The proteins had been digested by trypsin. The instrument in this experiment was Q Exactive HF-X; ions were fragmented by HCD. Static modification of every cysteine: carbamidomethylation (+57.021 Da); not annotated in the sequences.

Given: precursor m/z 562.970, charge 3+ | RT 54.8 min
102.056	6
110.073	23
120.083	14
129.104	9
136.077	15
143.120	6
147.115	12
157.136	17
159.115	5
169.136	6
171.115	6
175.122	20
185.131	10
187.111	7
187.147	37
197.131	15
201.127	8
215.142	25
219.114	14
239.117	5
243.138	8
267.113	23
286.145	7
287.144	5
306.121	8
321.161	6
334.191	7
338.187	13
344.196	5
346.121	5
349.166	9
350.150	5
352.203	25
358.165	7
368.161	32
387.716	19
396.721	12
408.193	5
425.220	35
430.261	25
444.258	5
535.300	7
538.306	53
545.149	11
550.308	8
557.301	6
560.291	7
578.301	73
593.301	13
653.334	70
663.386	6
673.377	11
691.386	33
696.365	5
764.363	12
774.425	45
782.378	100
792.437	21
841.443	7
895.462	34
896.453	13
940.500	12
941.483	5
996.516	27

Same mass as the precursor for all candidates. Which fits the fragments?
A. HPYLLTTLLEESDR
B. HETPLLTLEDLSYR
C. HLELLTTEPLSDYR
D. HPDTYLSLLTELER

Selected: B, HETPLLTLEDLSYR. b and y ions with a match: 1 for A, 14 for B, 3 for C and 2 for D.

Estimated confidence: firm
Peaks accounted for:
782.378 → y6
578.301 → b5
653.334 → y5
538.306 → y4
774.425 → b7-H2O
187.147 → int LT-CO
425.220 → y3
895.462 → y7
691.386 → b6
368.161 → b3
996.516 → y8
215.142 → int LT
267.113 → b2
110.073 → imm(H)
792.437 → b7
175.122 → y1
387.716 → b7-H2O²⁺
136.077 → imm(Y)
197.131 → int LT-H2O
338.187 → y2
764.363 → y6-H2O
396.721 → b7²⁺
673.377 → b6-H2O
243.138 → int LE
550.308 → a5
201.127 → int LS
560.291 → b5-H2O
358.165 → int LED
102.056 → imm(E)
321.161 → y2-NH3
350.150 → b3-H2O
239.117 → a2
408.193 → y3-NH3
444.258 → b8-H2O²⁺